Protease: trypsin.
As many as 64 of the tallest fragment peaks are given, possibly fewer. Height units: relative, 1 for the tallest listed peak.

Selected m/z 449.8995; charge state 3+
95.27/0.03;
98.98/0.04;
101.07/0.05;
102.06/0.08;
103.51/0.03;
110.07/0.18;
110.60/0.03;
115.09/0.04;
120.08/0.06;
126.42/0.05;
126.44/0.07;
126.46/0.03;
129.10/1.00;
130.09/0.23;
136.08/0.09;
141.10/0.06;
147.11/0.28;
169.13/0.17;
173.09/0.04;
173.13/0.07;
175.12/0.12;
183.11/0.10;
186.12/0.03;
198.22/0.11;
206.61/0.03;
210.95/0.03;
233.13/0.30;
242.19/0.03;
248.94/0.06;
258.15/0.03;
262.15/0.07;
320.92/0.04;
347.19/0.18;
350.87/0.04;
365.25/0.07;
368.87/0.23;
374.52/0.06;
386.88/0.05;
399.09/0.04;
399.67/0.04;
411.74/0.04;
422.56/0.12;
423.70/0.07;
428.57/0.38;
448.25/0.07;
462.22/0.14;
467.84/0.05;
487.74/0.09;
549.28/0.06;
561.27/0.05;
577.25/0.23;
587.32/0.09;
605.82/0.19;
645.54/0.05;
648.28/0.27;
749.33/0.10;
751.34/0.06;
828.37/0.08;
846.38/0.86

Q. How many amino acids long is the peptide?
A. It has 12 residues.

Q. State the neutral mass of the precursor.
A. Subtract 1.00728 from the m/z and multiply the result by 3: 1346.677 Da.

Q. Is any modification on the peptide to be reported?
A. Affirmative: oxidation on M1.

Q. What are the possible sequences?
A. M(+15.99)IIKPTADDAEK, probability 0.99

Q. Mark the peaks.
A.
* 102.06 = immonium E
* 129.10 = y1-H2O
* 130.09 = y1-NH3
* 147.11 = y1
* 233.13 = a2
* 258.15 = y2-H2O
* 347.19 = y3
* 423.70 = y8 2+
* 428.57 = precursor-CH4SO 3+
* 462.22 = y4
* 487.74 = y9 2+
* 577.25 = y5
* 648.28 = y6
* 749.33 = y7
* 828.37 = y8-H2O
* 846.38 = y8

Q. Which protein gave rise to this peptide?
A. 5-oxoprolinase (SMACR_03136, A0A8S8ZXX1), residues 618 to 629.

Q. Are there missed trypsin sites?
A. No missed sites.

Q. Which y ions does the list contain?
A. y1, y3, y4, y5, y6, y7, y8 and y9.